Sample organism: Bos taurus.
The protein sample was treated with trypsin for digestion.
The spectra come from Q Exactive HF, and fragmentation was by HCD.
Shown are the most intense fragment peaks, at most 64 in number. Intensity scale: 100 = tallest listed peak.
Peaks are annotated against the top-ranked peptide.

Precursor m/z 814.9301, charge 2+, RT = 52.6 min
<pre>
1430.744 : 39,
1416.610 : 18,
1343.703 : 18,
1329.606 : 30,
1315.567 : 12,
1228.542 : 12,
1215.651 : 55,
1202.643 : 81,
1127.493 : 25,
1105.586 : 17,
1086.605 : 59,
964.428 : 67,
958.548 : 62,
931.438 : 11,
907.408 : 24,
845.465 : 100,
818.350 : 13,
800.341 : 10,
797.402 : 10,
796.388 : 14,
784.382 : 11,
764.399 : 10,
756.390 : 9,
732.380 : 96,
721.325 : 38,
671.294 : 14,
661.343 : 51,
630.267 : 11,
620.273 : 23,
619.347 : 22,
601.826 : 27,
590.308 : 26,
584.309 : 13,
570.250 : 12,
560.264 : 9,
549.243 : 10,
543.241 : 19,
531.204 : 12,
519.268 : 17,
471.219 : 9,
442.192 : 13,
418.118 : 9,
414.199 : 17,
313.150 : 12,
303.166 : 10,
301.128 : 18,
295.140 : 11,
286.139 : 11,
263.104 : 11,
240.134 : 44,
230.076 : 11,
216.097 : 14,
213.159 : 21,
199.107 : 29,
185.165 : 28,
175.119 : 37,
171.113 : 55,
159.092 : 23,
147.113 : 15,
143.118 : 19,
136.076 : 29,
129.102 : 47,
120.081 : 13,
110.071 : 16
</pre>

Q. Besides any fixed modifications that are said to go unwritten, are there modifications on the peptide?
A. No.

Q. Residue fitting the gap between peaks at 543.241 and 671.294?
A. Spacing 128.053 -> glutamine (Q), residue mass 128.059.

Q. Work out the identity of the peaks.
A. y1 (175.119), y5 (519.268), y6 (590.308), y7 (661.343), y8 (732.380), y9 (845.465), y10 (958.548), y11 (1086.605), y12 (1215.651), y13 (1343.703), y14 (1430.744), y15^2 (764.399), b2 (199.107), b3 (286.139), b4 (414.199), b5 (543.241), b6 (671.294), b7 (784.382), a2 (171.113), a7 (756.390), internal-SQ (216.097), internal-PSQ-H2O (295.140), internal-PSQ (313.150), internal-PSQE (442.192), internal-PSQEQ (570.250)

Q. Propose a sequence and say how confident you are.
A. {"TPSQEQLLAAAMAAAR": 0.99}